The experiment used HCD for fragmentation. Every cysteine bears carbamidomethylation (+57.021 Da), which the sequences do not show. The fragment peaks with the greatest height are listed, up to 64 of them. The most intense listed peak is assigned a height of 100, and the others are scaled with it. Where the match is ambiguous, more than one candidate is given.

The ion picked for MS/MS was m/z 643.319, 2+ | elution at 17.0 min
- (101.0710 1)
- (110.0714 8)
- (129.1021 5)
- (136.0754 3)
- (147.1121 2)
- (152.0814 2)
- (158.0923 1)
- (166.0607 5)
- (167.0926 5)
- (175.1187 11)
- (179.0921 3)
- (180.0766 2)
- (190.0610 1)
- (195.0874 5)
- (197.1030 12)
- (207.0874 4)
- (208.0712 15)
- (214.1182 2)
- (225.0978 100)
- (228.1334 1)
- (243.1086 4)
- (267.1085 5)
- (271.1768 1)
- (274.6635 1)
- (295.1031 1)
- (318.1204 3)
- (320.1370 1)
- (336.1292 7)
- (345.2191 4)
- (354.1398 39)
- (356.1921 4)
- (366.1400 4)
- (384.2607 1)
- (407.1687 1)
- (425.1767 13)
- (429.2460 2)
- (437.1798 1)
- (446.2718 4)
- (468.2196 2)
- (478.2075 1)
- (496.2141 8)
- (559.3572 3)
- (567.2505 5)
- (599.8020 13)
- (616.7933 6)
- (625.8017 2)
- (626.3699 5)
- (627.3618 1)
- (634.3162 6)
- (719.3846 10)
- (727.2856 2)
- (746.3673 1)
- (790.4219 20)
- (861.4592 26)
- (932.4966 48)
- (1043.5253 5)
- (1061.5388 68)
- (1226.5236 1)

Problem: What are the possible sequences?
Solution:
- SHEAAACITGLR, probability 0.99

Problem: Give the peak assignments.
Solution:
  175.1187 y1+
  446.2718 y4+
  559.3572 y5+
  719.3846 y6+
  790.4219 y7+
  861.4592 y8+
  932.4966 y9+
  1061.5388 y10+
  599.8020 y11++
  225.0978 b2+
  354.1398 b3+
  425.1767 b4+
  496.2141 b5+
  567.2505 b6+
  727.2856 b7+
  158.0923 y1-NH3+
  271.1768 y2-NH3+
  429.2460 y4-NH3+
  1043.5253 y10-H2O+
  207.0874 b2-H2O+
  336.1292 b3-H2O+
  407.1687 b4-H2O+
  478.2075 b5-H2O+
  197.1030 a2+
  468.2196 a5+
  634.3162 p-H2O++
  214.1182 internal-AAA
  267.1085 internal-HE
  110.0714 imm(H)

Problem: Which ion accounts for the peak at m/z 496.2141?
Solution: m/z 496.2141 is b5+: the first 5 residues (SHEAA), charge 1+.

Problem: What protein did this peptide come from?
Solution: ATP-dependent RNA helicase A (DHX9, Q08211), residues 1093 to 1104.

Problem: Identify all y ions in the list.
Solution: y1, y4, y5, y6, y7, y8, y9, y10 and y11.